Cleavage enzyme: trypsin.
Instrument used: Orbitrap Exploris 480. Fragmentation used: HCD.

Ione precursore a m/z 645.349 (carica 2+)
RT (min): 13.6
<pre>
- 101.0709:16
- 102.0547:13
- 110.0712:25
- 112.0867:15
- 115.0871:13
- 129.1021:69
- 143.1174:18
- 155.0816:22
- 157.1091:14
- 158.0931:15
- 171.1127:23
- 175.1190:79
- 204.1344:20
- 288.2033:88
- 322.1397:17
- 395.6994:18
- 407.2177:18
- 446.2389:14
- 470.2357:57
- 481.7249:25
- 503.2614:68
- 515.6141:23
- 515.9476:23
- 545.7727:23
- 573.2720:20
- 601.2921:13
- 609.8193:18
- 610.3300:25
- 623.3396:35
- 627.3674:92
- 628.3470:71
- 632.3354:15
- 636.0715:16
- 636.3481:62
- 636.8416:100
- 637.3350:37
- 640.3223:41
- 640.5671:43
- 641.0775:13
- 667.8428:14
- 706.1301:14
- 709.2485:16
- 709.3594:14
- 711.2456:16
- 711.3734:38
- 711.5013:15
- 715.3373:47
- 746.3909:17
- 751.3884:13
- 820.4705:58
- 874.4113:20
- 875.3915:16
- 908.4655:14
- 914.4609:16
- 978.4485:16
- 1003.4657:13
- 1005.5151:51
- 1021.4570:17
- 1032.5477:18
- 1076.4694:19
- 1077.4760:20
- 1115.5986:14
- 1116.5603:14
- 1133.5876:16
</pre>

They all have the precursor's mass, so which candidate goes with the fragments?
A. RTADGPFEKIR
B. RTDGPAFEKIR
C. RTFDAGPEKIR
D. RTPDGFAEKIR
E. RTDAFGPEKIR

It's D: RTPDGFAEKIR. Match counts for b and y ions: 6 for A, 6 for B, 6 for C, 8 for D and 6 for E.

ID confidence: 0.90
Peaks accounted for:
m/z 175.1190: y1
m/z 288.2033: y2
m/z 820.4705: y7
m/z 1032.5477: y9
m/z 1133.5876: y10
m/z 470.2357: b4
m/z 874.4113: b8
m/z 1115.5986: b10
m/z 157.1091: y1-H2O
m/z 158.0931: y1-NH3
m/z 1116.5603: y10-NH3
m/z 636.3481: precursor-H2O^2+
m/z 636.8416: precursor-NH3^2+
m/z 102.0547: Imm-E
m/z 112.0867: Imm-R-NH3